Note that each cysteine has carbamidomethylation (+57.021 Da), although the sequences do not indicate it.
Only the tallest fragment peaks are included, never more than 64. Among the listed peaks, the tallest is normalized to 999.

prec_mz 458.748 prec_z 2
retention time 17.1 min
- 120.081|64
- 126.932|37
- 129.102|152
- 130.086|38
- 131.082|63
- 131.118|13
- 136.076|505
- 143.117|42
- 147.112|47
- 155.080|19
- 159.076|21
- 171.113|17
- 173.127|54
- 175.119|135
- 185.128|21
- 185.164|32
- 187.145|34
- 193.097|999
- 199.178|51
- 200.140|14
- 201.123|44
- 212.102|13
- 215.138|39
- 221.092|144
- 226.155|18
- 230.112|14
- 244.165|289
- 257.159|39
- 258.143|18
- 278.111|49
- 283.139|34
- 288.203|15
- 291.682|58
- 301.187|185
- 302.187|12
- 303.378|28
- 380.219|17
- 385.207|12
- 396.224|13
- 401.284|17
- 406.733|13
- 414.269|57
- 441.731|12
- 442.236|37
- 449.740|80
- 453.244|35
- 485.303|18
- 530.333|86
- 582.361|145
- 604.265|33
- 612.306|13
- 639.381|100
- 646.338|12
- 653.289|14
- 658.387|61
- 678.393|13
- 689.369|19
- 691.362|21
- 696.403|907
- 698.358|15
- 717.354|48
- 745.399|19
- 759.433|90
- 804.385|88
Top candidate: GYGGPALGPK (prob. 0.99)
Chemical formula: C42H65N11O12
Explained intensity: 74%
Bond coverage: 8 of 9
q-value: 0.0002
Peak annotations: 129.102: y1-H2O; 130.086: y1-NH3; 136.076: immonium Y; 143.117: internal LG-CO; 147.112: y1; 155.080: internal GP; 171.113: internal LG; 185.128: internal AL; 193.097: a2; 212.102: internal GGP; 221.092: b2; 226.155: y2-H2O; 244.165: y2; 278.111: b3; 283.139: internal GGPA; 291.682: y6(2+); 301.187: y3; 414.269: y4; 449.740: precursor-H2O(2+); 485.303: y5; 582.361: y6; 639.381: y7; 696.403: y8

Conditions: Cleaved with trypsin. For these spectra the fragmentation method was HCD.